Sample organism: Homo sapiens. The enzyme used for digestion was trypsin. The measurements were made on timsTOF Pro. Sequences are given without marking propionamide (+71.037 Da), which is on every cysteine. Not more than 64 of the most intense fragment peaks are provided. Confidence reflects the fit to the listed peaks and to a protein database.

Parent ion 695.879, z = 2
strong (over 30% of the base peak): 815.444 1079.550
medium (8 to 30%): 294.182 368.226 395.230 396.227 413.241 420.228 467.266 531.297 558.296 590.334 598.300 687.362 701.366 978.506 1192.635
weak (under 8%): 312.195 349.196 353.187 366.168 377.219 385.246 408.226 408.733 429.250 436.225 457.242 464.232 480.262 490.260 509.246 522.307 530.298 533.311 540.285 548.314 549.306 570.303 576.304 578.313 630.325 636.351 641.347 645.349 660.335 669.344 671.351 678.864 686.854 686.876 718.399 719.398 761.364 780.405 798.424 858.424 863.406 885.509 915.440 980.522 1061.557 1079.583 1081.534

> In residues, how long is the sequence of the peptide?
Length: 13 residues.

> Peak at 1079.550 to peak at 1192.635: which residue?
A residue mass of 113.084, that of leucine or isoleucine (L/I), matches the observed gap of 113.085.

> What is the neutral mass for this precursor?
Mass (neutral) 1389.743 Da, computed as (m/z − 1.00728) × 2.

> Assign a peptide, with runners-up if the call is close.
TPITYPQGLAMAK
Probability correct: 0.99
Could also be: -

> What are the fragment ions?
294.18 b3-H2O; 312.20 b3; 349.20 y3; 385.25 a4; 395.23 b4-H2O; 396.23 int. PQGL; 408.23 y8++; 413.24 b4; 420.23 y4; 533.31 y5; 540.29 y10++; 558.30 b5-H2O; 576.30 b5; 590.33 y6; 598.30 int. PQGLAM; 636.35 y12-H2O++; 645.35 y12++; 686.88 p-H2O++; 687.36 p-NH3++; 701.37 y7-NH3; 718.40 y7; 798.42 y8-NH3; 815.44 y8; 858.42 b8; 978.51 y9; 1061.56 y10-H2O; 1079.55 y10; 1192.64 y11

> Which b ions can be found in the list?
b3, b4, b5 and b8.

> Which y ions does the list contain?
y3, y4, y5, y6, y7, y8, y9, y10, y11 and y12.